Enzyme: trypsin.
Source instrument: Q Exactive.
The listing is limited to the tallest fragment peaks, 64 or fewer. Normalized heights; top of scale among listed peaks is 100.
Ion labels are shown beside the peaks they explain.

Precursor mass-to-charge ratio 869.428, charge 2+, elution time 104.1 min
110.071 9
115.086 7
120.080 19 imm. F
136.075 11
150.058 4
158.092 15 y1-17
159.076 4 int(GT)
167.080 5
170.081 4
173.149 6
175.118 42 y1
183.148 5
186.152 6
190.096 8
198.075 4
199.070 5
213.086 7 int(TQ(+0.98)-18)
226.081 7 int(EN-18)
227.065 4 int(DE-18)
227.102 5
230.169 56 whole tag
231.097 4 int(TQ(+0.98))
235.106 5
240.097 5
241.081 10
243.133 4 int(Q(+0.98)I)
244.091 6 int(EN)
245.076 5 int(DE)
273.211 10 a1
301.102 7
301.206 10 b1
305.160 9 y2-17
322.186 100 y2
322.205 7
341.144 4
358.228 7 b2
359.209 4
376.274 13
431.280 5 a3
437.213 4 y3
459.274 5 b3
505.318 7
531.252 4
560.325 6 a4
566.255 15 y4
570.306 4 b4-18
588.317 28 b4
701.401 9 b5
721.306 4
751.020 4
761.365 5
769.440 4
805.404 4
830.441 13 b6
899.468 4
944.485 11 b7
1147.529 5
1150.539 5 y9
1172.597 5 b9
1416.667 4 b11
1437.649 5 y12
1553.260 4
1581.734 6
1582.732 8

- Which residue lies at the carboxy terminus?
  The residue is arginine (R).

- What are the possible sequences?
  (+229.16)-AGTQ(+0.98)IENIDEDFR (confident)

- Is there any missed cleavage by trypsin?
  No site was missed.

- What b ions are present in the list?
  b1, b2, b3, b4, b5, b6, b7, b9 and b11.